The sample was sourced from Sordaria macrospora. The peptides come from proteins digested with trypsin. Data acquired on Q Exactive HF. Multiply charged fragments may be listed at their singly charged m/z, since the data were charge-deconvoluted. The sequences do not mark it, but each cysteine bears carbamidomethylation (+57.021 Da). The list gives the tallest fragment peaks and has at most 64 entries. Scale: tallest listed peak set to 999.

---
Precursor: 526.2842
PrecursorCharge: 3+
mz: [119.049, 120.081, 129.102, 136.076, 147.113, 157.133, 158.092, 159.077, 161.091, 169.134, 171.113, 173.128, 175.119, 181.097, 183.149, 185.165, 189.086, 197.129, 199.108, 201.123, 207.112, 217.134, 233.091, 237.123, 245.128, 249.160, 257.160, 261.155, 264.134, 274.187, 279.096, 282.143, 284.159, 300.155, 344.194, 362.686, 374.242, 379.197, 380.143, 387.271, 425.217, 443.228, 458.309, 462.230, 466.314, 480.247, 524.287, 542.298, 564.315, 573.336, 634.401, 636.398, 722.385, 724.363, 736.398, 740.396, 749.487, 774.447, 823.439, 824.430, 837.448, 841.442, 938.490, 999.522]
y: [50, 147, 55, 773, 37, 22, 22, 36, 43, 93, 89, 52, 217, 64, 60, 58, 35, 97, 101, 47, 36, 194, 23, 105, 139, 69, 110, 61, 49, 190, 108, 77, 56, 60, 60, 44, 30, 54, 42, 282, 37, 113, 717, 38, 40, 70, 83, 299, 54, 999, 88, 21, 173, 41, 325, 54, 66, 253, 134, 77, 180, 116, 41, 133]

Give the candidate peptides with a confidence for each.
  VPFPTPTTYDAIVR, probability 98%

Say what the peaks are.
ion	m/z
imm(F)	120.08
imm(Y)	136.08
y1-NH3	158.09
a2	169.13
internal PT-CO	171.11
y1	175.12
internal PT-H2O	181.10
b2	197.13
internal PT	199.11
internal PF-CO	217.13
internal PF	245.13
y2-NH3	257.16
y2	274.19
internal YD	279.10
internal TPT-H2O	282.14
internal TPT	300.16
b3	344.19
internal TYD	380.14
y3	387.27
internal PFPT	443.23
y4	458.31
b5-H2O	524.29
b5	542.30
y5	573.34
b7-H2O	722.39
y6	736.40
b7	740.40
b8-H2O	823.44
y7	837.45
b8	841.44
y8	938.49

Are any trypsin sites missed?
None present.

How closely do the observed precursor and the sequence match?
From the calculated m/z, 526.2838, an error of +0.7 ppm follows.

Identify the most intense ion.
m/z 573.336 represents y5, namely the last 5 residues (DAIVR), charge 1+.